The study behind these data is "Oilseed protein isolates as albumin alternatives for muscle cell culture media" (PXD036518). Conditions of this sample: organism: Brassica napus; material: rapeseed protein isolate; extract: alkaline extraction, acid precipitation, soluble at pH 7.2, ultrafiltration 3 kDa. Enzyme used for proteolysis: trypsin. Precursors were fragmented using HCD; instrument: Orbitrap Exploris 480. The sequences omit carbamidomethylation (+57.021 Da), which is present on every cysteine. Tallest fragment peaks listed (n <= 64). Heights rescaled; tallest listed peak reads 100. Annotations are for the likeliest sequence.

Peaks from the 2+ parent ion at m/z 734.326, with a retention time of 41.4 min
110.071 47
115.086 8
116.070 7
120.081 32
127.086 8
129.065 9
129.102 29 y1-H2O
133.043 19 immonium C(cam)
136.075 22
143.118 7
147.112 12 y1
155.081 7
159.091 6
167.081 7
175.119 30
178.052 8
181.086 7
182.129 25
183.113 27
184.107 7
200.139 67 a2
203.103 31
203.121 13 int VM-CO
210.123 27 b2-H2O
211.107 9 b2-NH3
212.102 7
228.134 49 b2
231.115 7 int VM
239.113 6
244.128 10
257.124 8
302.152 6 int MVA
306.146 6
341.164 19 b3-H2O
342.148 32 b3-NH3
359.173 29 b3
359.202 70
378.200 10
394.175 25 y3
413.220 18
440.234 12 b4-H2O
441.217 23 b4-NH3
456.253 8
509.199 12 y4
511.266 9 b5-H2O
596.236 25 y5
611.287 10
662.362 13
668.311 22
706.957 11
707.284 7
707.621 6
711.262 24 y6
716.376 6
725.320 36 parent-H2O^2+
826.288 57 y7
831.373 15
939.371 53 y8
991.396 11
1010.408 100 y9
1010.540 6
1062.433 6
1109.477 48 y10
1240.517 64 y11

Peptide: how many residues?
Length: 13 residues.

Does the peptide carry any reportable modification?
The answer is no.

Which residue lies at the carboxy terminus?
The residue is lysine (K).

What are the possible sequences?
QVMVAIDDSDCSK
Reliability: high, 99%

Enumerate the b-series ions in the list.
b2 and b3.

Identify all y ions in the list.
y1, y3, y4, y5, y6, y7, y8, y9, y10 and y11.

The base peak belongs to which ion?
The ion observed at m/z 1010.408 is y9. It represents the last 9 residues (AIDDSDCSK), charge 1+.